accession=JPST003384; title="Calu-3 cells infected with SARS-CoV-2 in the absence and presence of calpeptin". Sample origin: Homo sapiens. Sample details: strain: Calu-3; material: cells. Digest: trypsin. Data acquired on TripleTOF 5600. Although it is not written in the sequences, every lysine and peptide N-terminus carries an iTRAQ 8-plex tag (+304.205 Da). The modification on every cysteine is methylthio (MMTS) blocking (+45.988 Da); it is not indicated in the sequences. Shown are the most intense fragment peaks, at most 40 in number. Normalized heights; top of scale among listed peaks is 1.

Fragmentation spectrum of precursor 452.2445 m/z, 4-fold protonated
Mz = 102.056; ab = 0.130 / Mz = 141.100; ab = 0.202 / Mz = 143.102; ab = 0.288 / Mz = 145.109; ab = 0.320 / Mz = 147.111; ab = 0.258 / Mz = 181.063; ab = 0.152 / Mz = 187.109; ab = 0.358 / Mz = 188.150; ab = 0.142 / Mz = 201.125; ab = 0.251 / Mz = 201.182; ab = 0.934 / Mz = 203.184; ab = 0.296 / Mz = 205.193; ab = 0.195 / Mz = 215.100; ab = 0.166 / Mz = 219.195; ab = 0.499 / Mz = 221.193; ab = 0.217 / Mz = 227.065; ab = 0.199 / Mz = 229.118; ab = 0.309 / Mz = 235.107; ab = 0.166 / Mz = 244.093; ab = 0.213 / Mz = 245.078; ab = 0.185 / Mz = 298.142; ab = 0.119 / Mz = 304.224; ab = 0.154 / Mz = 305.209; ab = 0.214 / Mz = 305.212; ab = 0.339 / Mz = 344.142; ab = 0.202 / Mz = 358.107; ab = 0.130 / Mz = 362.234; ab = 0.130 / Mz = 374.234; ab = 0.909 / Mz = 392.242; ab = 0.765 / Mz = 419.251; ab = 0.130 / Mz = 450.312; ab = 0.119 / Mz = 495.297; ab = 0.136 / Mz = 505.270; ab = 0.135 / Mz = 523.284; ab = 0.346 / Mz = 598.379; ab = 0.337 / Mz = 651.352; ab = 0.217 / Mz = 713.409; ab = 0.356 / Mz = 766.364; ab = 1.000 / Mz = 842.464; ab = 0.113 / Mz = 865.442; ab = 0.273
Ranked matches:
* SMQDVVEDFK: 99%
Modifications: only the fixed ones
Calculated mass: 1804.9491 Da
Error: -0.1 ppm
Share of listed intensity explained: 37%
Backbone bonds with an ion: 8 of 9
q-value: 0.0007
Precursor neutral mass: 1804.949 Da
Order not shown by the fragments: F9-K10
Ion assignments: b_4 766.364 | b_1 392.242 | y_3 713.409 | b_2 523.284 | tag ion 305.212 | y_2 598.379 | b_5 865.442 | b_3 651.352 | int VED 344.142 | a_2 495.297 | b_2-18 505.270 | imm(E) 102.056 | y_4 842.464